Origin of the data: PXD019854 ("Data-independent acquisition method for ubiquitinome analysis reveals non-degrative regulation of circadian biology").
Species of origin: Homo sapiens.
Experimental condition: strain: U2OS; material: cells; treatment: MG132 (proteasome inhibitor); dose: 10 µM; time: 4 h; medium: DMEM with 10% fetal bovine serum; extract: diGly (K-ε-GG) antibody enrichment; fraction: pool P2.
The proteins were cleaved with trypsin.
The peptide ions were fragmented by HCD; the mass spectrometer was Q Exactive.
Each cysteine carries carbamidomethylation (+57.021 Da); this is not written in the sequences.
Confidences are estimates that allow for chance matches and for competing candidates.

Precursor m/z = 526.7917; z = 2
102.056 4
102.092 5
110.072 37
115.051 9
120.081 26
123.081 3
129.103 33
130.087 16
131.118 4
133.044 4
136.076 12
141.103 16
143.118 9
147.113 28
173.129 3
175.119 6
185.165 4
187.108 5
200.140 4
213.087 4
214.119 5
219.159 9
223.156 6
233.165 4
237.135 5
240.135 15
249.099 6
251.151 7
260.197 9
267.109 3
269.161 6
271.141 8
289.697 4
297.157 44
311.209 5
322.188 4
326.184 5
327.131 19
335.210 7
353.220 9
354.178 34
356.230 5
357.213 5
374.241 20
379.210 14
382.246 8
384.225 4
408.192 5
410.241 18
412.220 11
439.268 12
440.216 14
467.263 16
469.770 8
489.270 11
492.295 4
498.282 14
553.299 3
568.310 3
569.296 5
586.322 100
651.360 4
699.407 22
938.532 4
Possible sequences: {"(-17.03)-QK(+114.04)LPDNLK": "confident, 99%"}
Precursor mass error: +2.5 ppm | Intensity explained: 47% | Bonds covered: 6 of 7 | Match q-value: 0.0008 | From protein: Cytoplasmic dynein 2 heavy chain 1 (DYNC2H1, Q8NCM8) | Location: 1802-1809 | Observed mass: 1051.569 Da
Interpreted peaks:
- y1, 147.113
- y2, 260.197
- y3, 374.241
- y4, 489.270
- y5, 586.322
- y6, 699.407
- b2, 354.178
- b3, 467.263
- y1-H2O, 129.103
- y1-NH3, 130.087
- y3-H2O, 356.230
- y3-NH3, 357.213
- y5-H2O, 568.310
- y5-NH3, 569.296
- a2, 326.184
- a3, 439.268
- internal PDN, 327.131
- internal LPDN, 440.216